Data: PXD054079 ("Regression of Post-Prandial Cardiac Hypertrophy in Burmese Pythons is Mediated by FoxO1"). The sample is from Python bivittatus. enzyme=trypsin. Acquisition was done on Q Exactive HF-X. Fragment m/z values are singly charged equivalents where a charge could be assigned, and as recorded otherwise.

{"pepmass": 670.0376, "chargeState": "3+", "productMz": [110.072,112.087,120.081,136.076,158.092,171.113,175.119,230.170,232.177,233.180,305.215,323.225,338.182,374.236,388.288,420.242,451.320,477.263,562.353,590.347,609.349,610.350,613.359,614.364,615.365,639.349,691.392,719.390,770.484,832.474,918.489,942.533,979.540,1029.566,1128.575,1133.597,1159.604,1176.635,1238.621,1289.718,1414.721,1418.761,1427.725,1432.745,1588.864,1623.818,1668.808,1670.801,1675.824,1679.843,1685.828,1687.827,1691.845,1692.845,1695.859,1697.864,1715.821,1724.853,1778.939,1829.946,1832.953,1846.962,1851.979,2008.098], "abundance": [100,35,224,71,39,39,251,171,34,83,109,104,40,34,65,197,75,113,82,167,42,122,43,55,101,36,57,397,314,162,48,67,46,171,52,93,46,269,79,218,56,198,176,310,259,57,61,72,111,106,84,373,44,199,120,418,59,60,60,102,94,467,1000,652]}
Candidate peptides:
1. [TMTpro]-DGIEIFSGDK[TMTpro]YR (very strong)
Modified residues: a TMTpro tag on the N-terminus and a TMTpro tag on K10 | Molecular formula: C78[13C]14H144N18[15N]4O27 | Precursor error: -0.6 ppm | Backbone bonds with an ion: 10 of 11 | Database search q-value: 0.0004 | From protein: Titin (TTN, A0A9F5I8Y1) | Location: 2189-2200 | Species: Python bivittatus | Neutral mass: 2007.091 Da | Order not fixed by the main ion series: G8-D9
Assignments: {"112.087": "imm. R-NH3", "120.081": "imm. F", "136.076": "imm. Y", "158.092": "y1-NH3", "175.119": "y1", "305.215": "whole tag", "338.182": "y2", "420.242": "b1", "477.263": "b2", "562.353": "a3", "590.347": "b3", "691.392": "a4", "719.390": "b4", "770.484": "y3", "832.474": "b5", "942.533": "y5", "979.540": "b6", "1029.566": "y6", "1159.604": "y7-NH3", "1176.635": "y7", "1238.621": "b9", "1289.718": "y8", "1418.761": "y9", "1588.864": "y11", "2008.098": "p"}